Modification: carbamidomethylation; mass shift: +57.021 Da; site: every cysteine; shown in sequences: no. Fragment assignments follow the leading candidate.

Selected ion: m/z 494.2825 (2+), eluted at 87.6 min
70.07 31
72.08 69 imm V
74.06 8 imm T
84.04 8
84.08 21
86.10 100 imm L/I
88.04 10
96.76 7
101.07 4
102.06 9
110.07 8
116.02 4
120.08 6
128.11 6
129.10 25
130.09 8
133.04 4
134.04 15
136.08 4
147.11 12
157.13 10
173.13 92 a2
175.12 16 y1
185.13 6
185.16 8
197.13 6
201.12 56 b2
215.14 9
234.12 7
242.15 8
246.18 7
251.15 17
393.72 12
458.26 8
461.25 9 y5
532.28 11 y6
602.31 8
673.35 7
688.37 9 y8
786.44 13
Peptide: SIVGVAGGATR
Estimated probability: 0.99
Modified residues: none
Molecular formula: C41H74N14O14
Calculated monoisotopic mass: 986.5509 Da
Mass error: -0.5 ppm
Source protein: Protein root UVB sensitive/RUS domain-containing protein (TRIADDRAFT_19061, B3RJX7)
Residues: 133-143
Observed mass: 986.550 Da
Order taken from the database: S1-I2, G4-V5, G7-T10

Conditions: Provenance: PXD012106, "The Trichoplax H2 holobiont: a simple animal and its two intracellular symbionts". This sample is of Trichoplax sp. H2 origin. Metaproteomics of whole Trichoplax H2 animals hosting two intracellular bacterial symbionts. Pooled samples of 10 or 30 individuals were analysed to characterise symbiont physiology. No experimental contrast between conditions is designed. FASP digestion of pooled Trichoplax (10 or 30 animals), 0.8-3 ug peptide, nanoLC 75 cm C18 column with 460 min gradient, Q Exactive Plus. Conditions of this sample: material: whole animals. Protease used: trypsin. MS/MS fragmentation: HCD.